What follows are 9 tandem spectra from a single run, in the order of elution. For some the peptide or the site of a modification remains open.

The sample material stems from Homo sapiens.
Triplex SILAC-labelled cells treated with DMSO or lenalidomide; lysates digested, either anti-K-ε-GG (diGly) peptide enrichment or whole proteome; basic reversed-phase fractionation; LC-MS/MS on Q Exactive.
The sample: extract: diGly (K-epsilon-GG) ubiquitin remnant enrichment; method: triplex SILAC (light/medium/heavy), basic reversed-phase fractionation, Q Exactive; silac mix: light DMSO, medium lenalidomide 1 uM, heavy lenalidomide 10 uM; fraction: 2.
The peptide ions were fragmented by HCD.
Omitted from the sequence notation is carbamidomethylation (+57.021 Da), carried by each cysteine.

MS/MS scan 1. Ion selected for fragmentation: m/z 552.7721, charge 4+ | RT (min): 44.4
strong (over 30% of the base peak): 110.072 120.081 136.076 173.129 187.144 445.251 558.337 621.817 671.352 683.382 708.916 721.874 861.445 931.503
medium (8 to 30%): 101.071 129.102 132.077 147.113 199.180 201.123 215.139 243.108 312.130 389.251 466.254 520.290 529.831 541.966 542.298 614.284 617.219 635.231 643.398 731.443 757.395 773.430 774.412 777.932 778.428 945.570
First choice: DGTESYLTVSSHPN[Deamidated]SLMKKI
Confidence in the match: toss-up, 60%
Identified fragments:
  721.874 y13^2+
  621.817 y11^2+
  136.076 Imm-Y
  110.072 Imm-H
  671.352 y12^2+
  635.231 b6-H2O
  778.428 y14^2+
  312.130 int. SSH

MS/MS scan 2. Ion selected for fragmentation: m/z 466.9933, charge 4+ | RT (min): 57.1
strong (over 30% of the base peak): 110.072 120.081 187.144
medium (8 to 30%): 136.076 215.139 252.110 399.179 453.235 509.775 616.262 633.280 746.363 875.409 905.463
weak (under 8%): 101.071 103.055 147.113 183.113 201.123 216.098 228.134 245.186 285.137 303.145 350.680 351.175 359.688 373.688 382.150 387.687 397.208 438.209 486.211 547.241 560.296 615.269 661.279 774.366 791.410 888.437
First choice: FNHFSLTLNTNHGHIL
Confidence in the match: very likely, 90%
Error: +3.3 ppm | Explained intensity: 80% | Protein: Glucose-6-phosphate isomerase (GPI, P06744)
Identified fragments:
  120.081 Imm-F
  110.072 Imm-H
  187.144 int. LT-CO
  399.179 b3
  633.280 b5
  905.463 y8
  215.139 int. LT
  453.235 y8^2+
  509.775 y9^2+
  252.110 int. NH
  746.363 b6
  616.262 b5-NH3
  216.098 int. NT
  615.269 b5-H2O
  791.410 y7
  888.437 y8-NH3
  285.137 int. HF
  560.296 y10^2+
  228.134 int. LN
  245.186 y2
  373.688 b6^2+
  382.150 b3-NH3
  201.123 int. SL
  486.211 int. NHFS
  183.113 int. SL-H2O

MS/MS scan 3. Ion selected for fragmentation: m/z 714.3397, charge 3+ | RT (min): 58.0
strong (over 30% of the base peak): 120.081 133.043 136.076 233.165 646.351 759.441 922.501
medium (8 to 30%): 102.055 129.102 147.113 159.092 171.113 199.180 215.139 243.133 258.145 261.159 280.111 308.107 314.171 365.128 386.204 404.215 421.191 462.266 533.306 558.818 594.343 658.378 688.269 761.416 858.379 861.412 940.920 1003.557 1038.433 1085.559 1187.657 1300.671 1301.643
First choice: FLCFGSEGGTYYIKEQ[Deamidated]KL
Confidence in the match: toss-up, 50%
Alternative assignments: FLCFGSEGGTYYIKEQKL isolated at M+1 (long shot, 10%)
A deamidated peptide is hard to tell from a heavier isotope of the unmodified one.
Identified fragments for the first candidate:
  120.081 Imm-F
  136.076 Imm-Y
  233.165 a2
  133.043 Imm-C(cam)
  261.159 b2
  421.191 b3
  1300.671 y11
  365.128 int. CFG
  102.055 Imm-E
  1038.433 b10-H2O

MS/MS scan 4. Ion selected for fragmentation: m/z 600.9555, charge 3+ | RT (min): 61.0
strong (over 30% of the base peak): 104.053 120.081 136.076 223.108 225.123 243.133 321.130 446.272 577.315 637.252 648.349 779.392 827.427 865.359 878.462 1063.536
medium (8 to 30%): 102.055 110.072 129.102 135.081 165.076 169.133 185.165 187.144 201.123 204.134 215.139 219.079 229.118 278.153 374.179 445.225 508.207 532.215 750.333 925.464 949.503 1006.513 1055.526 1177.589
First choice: [Acetyl]-SIMSYNGGAVMAMKGKN
Confidence in the match: near certain, 99%
Error: +4.3 ppm | Explained intensity: 55% | Protein: Proteasome subunit beta type-3 (PSMB3, P49720)
Identified fragments:
  779.392 y7
  225.123 b2-H2O
  648.349 y6
  136.076 Imm-Y
  104.053 Imm-M
  243.133 b2
  878.462 y8
  446.272 y4
  577.315 y5
  1063.536 y11
  102.055 a1
  215.139 a2
  1177.589 y12
  949.503 y9
  1006.513 y10
  374.179 b3
  219.079 int. MS

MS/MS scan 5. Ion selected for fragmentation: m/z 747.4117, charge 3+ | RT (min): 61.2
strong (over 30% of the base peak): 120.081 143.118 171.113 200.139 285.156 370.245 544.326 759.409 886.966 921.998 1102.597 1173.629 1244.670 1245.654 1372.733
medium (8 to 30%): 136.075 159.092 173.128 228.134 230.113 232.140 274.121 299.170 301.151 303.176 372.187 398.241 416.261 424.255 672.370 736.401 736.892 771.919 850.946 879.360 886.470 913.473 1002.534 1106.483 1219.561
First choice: GLNIAASAAVQAATKSQ[Deamidated]GALAGRL
Confidence in the match: very likely, 90%
Error: -6.8 ppm | Explained intensity: 59% | Protein: Receptor expression-enhancing protein 4 (REEP4, Q9H6H4)
Identified fragments:
  285.156 b3
  171.113 b2
  1244.670 y13
  921.998 y20^2+
  143.118 a2
  1372.733 y14
  1173.629 y12
  1102.597 y11
  886.966 y19^2+ M+1
  370.245 a4
  886.470 y19^2+
  416.261 y4
  850.946 y18^2+
  299.170 int. NIA
  771.919 y16^2+
  372.187 int. QAAT
  398.241 b4
  736.401 y15^2+
  913.473 y20-NH3^2+
  230.113 int. AAS

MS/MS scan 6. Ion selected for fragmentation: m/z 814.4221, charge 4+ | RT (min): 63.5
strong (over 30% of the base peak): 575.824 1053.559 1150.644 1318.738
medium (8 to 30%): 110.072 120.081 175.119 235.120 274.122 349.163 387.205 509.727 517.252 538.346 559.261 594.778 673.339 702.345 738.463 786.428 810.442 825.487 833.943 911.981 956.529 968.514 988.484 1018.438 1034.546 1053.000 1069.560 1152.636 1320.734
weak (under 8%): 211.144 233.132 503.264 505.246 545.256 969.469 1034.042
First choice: EMLKEEQ[Deamidated]EVAMLGVPHNPAPPMSTVIHIR
Confidence in the match: likely, 75%
Alternative assignments: EMLKEEQEVAMLGVPHNPAPPMSTVIHIR isolated at M+1 (long shot, 15%)
A deamidated peptide is hard to tell from a heavier isotope of the unmodified one.
Protein: Interferon-induced transmembrane protein 2 (IFITM2, Q01629)
Identified fragments for the first candidate:
  575.824 y10^2+
  1150.644 y10
  1318.738 y12
  833.943 y15^2+
  517.252 int. PHNPA
  235.120 int. PH
  825.487 y7
  911.981 y17^2+
  538.346 y4
  1069.560 y20^2+
  559.261 b9^2+
  968.514 y18^2+
  1034.546 y19^2+ M+1
  509.727 b8^2+
  349.163 int. PHN
  1053.000 b19^2+
  956.529 y8
  702.345 b19^3+
  594.778 b10^2+
  175.119 y1
  110.072 Imm-H
  1018.438 b8
  738.463 y6
  1034.042 y19^2+

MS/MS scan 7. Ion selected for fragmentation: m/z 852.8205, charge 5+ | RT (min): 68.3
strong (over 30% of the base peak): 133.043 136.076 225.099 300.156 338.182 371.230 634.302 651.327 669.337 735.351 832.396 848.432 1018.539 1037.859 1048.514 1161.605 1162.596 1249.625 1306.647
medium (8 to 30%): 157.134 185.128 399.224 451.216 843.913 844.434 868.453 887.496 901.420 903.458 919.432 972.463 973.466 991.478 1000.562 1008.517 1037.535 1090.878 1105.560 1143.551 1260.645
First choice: SHLMSLYSACSSEVPHGPVDQ[Deamidated]KFQSIVIGCALEDQKKI
Confidence in the match: long shot, 25%
Alternative assignments: SHLMSLYSACSSEVPHGPVDQKFQ[Deamidated]SIVIGCALEDQKKI (long shot, 25%); SHLMSLYSACSSEVPHGPVDQKFQSIVIGCALEDQKKI isolated at M+1 (long shot, 20%); SHLMSLYSACSSEVPHGPVDQKFQSIVIGCALEDQ[Deamidated]KKI (long shot, 15%)
Protein: BAG family molecular chaperone regulator 2 (BAG2, O95816)
Identified fragments for the first candidate:
  136.076 Imm-Y
  669.337 b6
  225.099 b2
  338.182 b3
  832.396 b7
  651.327 b6-H2O
  1161.605 y10
  133.043 Imm-C(cam)
  1008.517 y27^3+
  1090.878 y29^3+
  901.420 b8-H2O
  903.458 y24^3+
  451.216 b4-H2O
  1037.535 y28^3+
  919.432 b8
  1143.551 y31^3+
  973.466 b9-H2O M+1
  972.463 b9-H2O

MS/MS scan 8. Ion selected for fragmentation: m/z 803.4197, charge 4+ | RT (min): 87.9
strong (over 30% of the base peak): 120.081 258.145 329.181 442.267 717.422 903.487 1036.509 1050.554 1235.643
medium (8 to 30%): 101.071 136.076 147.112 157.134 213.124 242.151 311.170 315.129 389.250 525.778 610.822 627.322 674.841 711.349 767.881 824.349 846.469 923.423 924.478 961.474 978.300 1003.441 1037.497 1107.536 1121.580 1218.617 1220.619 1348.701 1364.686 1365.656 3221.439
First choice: SGLAIVSQHDLDQLQADAIN[Deamidated]AFGESLQKKL
Confidence in the match: toss-up, 40%
Alternative assignments: SGLAIVSQHDLDQLQADAINAFGESLQ[Deamidated]KKL (long shot, 15%)
Localization is not certain.
Identified fragments for the first candidate:
  258.145 b3
  329.181 b4
  1235.643 y11
  442.267 b5
  120.081 Imm-F
  1121.580 b11
  101.071 Imm-Q
  242.151 int. QL
  315.129 int. QAD
  1037.497 b20-NH3^2+
  1364.686 b13
  1218.617 b12-H2O
  311.170 b4-H2O

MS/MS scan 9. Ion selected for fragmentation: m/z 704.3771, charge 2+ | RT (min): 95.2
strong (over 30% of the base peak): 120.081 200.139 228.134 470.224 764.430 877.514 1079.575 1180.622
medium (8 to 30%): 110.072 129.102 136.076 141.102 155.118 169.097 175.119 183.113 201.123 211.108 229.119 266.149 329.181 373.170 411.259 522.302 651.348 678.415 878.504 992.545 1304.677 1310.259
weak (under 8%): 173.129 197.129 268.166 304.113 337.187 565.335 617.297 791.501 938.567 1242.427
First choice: NLTSDIIESIFR
Confidence in the match: near certain, 99%
Error: -0.6 ppm | Explained intensity: 69% | Protein: General transcription factor IIH subunit 1 (GTF2H1, P32780)
Identified fragments:
  1180.622 y10
  200.139 a2
  1079.575 y9
  764.430 y6
  877.514 y7
  228.134 b2
  120.081 Imm-F
  651.348 y5
  992.545 y8
  183.113 int. SI-H2O
  522.302 y4
  329.181 b3
  201.123 int. SI
  229.119 int. DI
  211.108 b2-NH3
  175.119 y1
  304.113 int. TSD
  173.129 int. SI-CO